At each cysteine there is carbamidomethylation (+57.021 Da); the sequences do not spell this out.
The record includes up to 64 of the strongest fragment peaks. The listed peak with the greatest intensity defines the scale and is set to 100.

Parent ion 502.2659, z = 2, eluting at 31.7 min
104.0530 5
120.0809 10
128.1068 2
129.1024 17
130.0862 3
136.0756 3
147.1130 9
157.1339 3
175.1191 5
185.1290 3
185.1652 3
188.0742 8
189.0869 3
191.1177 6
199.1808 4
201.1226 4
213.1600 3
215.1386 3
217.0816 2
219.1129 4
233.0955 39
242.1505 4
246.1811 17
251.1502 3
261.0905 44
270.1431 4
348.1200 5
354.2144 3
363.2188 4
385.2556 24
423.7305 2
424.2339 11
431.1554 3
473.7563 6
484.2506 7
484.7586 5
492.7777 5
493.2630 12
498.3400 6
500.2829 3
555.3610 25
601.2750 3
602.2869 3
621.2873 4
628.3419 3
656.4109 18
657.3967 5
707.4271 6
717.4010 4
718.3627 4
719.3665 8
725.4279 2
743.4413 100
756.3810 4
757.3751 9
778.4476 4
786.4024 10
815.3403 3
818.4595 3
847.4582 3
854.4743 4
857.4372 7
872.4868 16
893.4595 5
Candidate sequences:
#1 MESTGLPLR, probability 99%
Theoretical neutral mass: 1002.5168 Da; Precursor error: +0.4 ppm; Bonds covered: 7 of 8
Assignments: 104.05 immonium M | 175.12 y1 | 189.09 internal ST | 217.08 internal ES | 233.10 a2 | 261.09 b2 | 348.12 b3 | 363.22 y7-H2O 2+ | 385.26 y3 | 431.16 b4-H2O | 493.26 parent-H2O 2+ | 498.34 y4 | 555.36 y5 | 656.41 y6 | 725.43 y7-H2O | 743.44 y7 | 854.47 y8-H2O | 872.49 y8

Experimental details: Sample conditions: run type: standard. Frag. method: HCD. Origin: chemical peptide synthesis.